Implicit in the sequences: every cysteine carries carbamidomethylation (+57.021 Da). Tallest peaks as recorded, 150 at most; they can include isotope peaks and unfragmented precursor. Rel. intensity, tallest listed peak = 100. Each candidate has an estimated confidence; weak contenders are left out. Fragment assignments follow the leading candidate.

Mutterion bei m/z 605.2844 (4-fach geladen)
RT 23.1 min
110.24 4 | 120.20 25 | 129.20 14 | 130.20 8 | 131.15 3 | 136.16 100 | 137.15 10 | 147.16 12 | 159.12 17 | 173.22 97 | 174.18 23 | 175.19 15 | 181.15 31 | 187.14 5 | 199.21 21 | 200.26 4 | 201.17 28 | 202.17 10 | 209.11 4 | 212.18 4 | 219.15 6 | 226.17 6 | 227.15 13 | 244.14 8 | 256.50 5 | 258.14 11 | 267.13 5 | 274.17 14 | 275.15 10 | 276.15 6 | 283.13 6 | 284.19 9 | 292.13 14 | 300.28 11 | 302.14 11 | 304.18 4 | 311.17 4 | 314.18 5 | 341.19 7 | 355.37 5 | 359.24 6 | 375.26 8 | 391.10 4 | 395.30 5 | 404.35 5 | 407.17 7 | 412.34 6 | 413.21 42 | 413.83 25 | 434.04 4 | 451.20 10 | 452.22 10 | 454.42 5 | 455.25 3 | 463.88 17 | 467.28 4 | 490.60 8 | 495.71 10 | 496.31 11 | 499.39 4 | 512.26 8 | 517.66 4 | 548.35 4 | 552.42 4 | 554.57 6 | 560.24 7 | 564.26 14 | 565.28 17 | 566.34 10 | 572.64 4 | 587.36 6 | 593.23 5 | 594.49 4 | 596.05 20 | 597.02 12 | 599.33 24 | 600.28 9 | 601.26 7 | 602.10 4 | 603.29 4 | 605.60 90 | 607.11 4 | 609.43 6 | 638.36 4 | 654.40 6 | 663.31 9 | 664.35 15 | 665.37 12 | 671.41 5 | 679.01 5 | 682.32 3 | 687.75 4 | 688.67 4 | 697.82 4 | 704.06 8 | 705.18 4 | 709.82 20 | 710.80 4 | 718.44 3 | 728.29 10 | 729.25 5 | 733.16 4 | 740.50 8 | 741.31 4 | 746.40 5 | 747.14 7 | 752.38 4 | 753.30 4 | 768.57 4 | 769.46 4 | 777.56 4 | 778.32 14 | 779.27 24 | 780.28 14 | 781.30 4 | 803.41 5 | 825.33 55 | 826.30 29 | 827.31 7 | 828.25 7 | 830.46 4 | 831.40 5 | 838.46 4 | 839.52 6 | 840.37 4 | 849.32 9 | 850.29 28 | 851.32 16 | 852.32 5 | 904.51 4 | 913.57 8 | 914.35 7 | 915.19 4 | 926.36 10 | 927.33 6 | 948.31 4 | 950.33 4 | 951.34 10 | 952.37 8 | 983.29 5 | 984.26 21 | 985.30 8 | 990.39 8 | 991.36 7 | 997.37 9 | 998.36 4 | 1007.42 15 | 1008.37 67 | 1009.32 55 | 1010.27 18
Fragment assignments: 120.20 = imm. F, 136.16 = imm. Y, 159.12 = imm. W, 274.17 = b2-18, 292.13 = b2, 300.28 = y5(2+), 375.26 = y3, 407.17 = b3, 413.21 = y7(2+), 463.88 = y8(2+), 512.26 = y4, 593.23 = b4, 599.33 = y5, 600.28 = y5 iso1, 728.29 = y6, 729.25 = y6 iso1, 825.33 = y7, 826.30 = y7 iso1, 850.29 = b6-18, 851.32 = b6-18 iso1, 913.57 = y15(2+), 926.36 = y8, 927.33 = y8 iso1, 983.29 = b7, 997.37 = y9, 998.36 = y9 iso1
Peptide candidates:
1) YQDWFQDKYFATPESHSLR (0.99)
Elemental formula: C112H152N28O33 | Mass error: +0.3 ppm | Explained intensity: 28% | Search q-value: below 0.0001 | From protein: Integrator complex subunit 3 (IntS3, Q7PLS8) | Protein positions: 305-323 | Organism: Drosophila melanogaster | Observed mass: 2417.108 Da | Stretches of unproven order: Y1-Q2, F5-D7, K8-F10, S17-R19

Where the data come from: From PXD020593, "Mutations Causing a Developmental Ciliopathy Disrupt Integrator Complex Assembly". Species in the dataset: Drosophila melanogaster and Homo sapiens. Enzyme used for proteolysis: trypsin. The instrument in this experiment was Orbitrap Fusion. MS2 resolution: low (0.5 m/z tolerance).